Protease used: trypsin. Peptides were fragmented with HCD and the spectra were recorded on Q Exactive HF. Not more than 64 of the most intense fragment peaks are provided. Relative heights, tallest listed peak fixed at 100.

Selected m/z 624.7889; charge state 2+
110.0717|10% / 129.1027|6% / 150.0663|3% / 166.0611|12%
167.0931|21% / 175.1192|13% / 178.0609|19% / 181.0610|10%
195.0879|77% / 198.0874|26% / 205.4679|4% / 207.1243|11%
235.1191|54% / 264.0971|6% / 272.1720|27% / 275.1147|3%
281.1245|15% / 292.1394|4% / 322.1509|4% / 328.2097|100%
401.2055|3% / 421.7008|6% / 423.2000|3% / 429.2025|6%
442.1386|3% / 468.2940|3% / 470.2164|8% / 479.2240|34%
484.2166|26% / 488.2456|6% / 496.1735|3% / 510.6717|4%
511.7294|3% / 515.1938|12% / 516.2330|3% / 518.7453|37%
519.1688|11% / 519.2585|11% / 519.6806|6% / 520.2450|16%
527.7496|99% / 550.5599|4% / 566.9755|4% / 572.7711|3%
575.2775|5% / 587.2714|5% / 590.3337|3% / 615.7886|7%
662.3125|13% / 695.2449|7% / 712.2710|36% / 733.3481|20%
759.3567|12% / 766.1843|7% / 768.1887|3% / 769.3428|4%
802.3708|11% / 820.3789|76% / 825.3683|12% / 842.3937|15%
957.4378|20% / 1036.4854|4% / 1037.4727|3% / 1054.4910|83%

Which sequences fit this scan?
1. GHPHSASSPSER (very strong, 99%)

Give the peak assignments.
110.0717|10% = Imm-H / 129.1027|6% = ? / 150.0663|3% = ? / 166.0611|12% = ?
167.0931|21% = a2 / 175.1192|13% = y1 / 178.0609|19% = ? / 181.0610|10% = ?
195.0879|77% = b2 / 198.0874|26% = ? / 205.4679|4% = ? / 207.1243|11% = HP-28 internal
235.1191|54% = HP internal / 264.0971|6% = ? / 272.1720|27% = ? / 275.1147|3% = ?
281.1245|15% = ? / 292.1394|4% = b3 / 322.1509|4% = PHS internal / 328.2097|100% = ?
401.2055|3% = a4 / 421.7008|6% = ? / 423.2000|3% = ? / 429.2025|6% = b4
442.1386|3% = ? / 468.2940|3% = ? / 470.2164|8% = y9-18(2+) / 479.2240|34% = y9(2+)
484.2166|26% = ? / 488.2456|6% = y4 / 496.1735|3% = ? / 510.6717|4% = ?
511.7294|3% = ? / 515.1938|12% = ? / 516.2330|3% = b5 / 518.7453|37% = y10-18(2+)
519.1688|11% = ? / 519.2585|11% = ? / 519.6806|6% = ? / 520.2450|16% = ?
527.7496|99% = y10(2+) / 550.5599|4% = ? / 566.9755|4% = ? / 572.7711|3% = ?
575.2775|5% = y5 / 587.2714|5% = b6 / 590.3337|3% = ? / 615.7886|7% = p-18(2+)
662.3125|13% = y6 / 695.2449|7% = ? / 712.2710|36% = ? / 733.3481|20% = y7
759.3567|12% = ? / 766.1843|7% = ? / 768.1887|3% = ? / 769.3428|4% = ?
802.3708|11% = y8-18 / 820.3789|76% = y8 / 825.3683|12% = ? / 842.3937|15% = ?
957.4378|20% = y9 / 1036.4854|4% = y10-18 / 1037.4727|3% = y10-17 / 1054.4910|83% = y10

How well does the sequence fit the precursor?
Using the theoretical m/z of 624.7894, one obtains an error of -0.9 ppm.

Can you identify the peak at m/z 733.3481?
The ion at m/z 733.3481 is y7, corresponding to the last 7 residues (ASSPSER), charge 1+.

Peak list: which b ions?
b2, b3, b4, b5 and b6.

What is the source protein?
Condensin complex subunit 2 (NCAPH, Q15003), residues 21 to 32.